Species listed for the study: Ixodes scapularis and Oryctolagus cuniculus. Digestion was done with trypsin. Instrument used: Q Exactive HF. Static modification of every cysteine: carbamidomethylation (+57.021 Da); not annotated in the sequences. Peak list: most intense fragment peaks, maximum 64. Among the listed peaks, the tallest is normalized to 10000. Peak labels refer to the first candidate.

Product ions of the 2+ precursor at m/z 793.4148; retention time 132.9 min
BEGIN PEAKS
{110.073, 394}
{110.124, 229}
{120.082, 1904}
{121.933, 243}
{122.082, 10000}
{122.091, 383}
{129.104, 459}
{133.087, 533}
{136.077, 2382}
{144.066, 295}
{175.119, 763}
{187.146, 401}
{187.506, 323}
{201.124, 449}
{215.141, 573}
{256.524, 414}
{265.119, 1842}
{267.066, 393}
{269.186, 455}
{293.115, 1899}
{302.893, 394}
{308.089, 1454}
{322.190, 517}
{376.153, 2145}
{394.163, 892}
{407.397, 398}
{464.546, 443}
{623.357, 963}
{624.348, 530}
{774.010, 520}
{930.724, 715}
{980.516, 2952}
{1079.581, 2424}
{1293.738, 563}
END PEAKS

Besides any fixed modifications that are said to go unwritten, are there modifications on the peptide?
No, none.

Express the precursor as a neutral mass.
1584.815 Da, found by subtracting 1.00728 from the m/z and multiplying the difference by 2.

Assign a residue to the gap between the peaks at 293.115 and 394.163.
The separation is 101.048, consistent with threonine (T) at residue mass 101.048.

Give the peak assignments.
y8 (980.516), y9 (1079.581), Imm-Y (136.077), b3-H2O (376.153), Imm-F (120.082), b2 (293.115), a2 (265.119), y5 (623.357), b3 (394.163), y1 (175.119), internal-TL (215.141), y2 (322.190), internal-LS (201.124), internal-TL-CO (187.146)

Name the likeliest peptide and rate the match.
  YETLVDELSTIFR - 99%

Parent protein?
AMP deaminase 2 (A0A4D5RL63, Ixodes scapularis), residues 786 to 798; it is shared, with other genes numbering 1.

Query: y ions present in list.
y1, y2, y5, y8 and y9.